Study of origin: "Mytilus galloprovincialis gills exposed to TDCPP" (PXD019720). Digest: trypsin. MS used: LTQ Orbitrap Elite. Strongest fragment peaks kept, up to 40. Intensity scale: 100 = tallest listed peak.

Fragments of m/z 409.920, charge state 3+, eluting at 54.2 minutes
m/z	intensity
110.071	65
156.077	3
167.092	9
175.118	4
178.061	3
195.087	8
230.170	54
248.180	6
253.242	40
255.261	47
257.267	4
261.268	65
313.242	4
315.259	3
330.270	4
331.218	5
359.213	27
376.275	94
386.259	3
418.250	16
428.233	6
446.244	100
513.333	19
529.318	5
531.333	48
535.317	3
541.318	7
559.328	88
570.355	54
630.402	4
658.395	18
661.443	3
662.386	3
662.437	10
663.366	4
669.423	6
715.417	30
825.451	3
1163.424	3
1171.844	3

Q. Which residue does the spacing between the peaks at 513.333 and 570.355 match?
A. Gap: 57.022 | Match: glycine (G) | Residue mass: 57.021

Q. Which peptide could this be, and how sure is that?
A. (+229.16)-ESLVGHK(+229.16)
P(correct): 99%

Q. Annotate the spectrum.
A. y1+ at 376.275; y2+ at 513.333; y3+ at 570.355; y4+ at 669.423; b1+ at 359.213; b2+ at 446.244; b3+ at 559.328; b4+ at 658.395; b5+ at 715.417; b2-H2O+ at 428.233; b3-H2O+ at 541.318; a1+ at 331.218; a2+ at 418.250; a3+ at 531.333; a4+ at 630.402; GH-CO internal at 167.092; GH internal at 195.087; imm. H at 110.071; tag ion at 230.170

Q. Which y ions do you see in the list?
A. y1, y2, y3 and y4.

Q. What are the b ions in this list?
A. b1, b2, b3, b4 and b5.